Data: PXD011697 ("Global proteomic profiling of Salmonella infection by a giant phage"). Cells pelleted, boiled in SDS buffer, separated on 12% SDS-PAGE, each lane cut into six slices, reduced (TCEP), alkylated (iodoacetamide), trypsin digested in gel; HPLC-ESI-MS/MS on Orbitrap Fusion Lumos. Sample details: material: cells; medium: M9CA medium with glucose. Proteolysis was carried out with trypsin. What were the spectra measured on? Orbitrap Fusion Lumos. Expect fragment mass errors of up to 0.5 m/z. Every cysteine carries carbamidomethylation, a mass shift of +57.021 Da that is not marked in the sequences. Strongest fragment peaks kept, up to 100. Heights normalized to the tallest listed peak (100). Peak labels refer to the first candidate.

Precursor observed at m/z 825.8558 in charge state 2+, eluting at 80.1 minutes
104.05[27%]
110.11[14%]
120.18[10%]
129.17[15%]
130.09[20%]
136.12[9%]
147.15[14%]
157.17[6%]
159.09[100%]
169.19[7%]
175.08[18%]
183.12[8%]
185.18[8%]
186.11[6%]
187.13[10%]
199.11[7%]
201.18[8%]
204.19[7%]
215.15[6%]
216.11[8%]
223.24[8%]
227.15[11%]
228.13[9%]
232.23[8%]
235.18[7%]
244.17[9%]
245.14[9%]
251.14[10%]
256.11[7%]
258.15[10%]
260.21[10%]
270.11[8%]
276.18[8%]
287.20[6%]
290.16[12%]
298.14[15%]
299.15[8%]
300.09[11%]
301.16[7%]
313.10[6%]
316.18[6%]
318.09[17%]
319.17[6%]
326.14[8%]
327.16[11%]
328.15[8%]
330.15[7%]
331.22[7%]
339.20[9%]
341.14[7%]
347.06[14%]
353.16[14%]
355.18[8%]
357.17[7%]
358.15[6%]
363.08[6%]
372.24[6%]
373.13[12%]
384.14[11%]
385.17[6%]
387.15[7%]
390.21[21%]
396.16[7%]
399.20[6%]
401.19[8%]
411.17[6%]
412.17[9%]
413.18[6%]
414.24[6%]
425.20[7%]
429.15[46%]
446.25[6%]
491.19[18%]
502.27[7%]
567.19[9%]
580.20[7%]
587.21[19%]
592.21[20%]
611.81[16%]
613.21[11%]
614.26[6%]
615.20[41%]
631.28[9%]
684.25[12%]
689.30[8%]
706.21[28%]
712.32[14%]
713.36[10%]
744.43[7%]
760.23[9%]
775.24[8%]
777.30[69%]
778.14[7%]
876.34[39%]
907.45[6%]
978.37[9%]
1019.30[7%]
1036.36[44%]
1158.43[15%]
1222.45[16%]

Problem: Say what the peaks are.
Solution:
ion	m/z
y1	147.15
y2	276.18
y3	390.21
y4	491.19
y5	592.21
y6	706.21
y7	777.30
y8	876.34
y9	1036.36
y10	1222.45
y10^2	611.81
b2	298.14
b3	429.15
b4	615.20
b5	775.24
y3-NH3	373.13
y6-NH3	689.30
y9-NH3	1019.30
b3-H2O	411.17
b3-NH3	412.17
a2	270.11
a3	401.19
a4	587.21
Imm-M	104.05
Imm-W	159.09
y7 M+1	778.14

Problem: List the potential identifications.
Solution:
#1 [-17.0265]-QWMWCVANTTNEK (high, 99%)

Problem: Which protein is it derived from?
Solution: Uncharacterized protein (SPN3US_0110, G5DEK3), residues 77 to 89.

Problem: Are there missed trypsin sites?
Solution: Missed sites: 0.

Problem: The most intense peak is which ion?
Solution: The m/z 159.09 peak is Imm-W, meaning the immonium ion of tryptophan.

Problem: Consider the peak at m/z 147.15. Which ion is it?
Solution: For m/z 147.15, the assignment is y1: the last residue (K), charge 1+.